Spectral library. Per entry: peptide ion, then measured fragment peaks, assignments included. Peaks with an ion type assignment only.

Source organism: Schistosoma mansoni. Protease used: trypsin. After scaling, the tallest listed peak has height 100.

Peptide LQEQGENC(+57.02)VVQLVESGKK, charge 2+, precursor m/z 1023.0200
186.123|18 "int GK"
225.124|18 "b2-NH3"
242.150|65 "b2"
258.111|11 "int QE"
315.130|9 "int EQG"
332.229|11 "y3"
371.192|19 "b3"
386.169|8 "int QEQ"
419.261|47 "y4"
470.262|8 "int QLVE"
548.304|40 "y5"
647.370|48 "y6"
760.458|49 "y7"
871.486|13 "y8-NH3"
888.515|74 "y8"
987.583|67 "y9"
1086.646|45 "y10"
1246.690|26 "y11"
1360.715|46 "y12"
1489.750|17 "y13"
1546.781|100 "y14"
How sure: confident, 99%

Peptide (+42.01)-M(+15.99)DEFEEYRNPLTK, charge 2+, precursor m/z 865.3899
120.081|19 "immonium F"
129.102|59 "y1-H2O"
130.086|28 "y1-NH3"
136.076|72 "immonium Y"
147.113|45 "y1"
190.053|100 "b1"
241.082|18 "b2-CH4SO"
245.077|73 "int DE"
248.160|65 "y2"
305.080|35 "b2"
370.125|40 "b3-CH4SO"
434.123|33 "b3"
458.298|17 "y4"
728.441|18 "y6"
891.502|44 "y7"
1020.539|50 "y8"
1149.587|25 "y9"
1208.486|91 "b9-CH4SO"
1272.481|55 "b9"
1296.658|52 "y10"
1540.715|19 "y12"
How sure: confident, 99%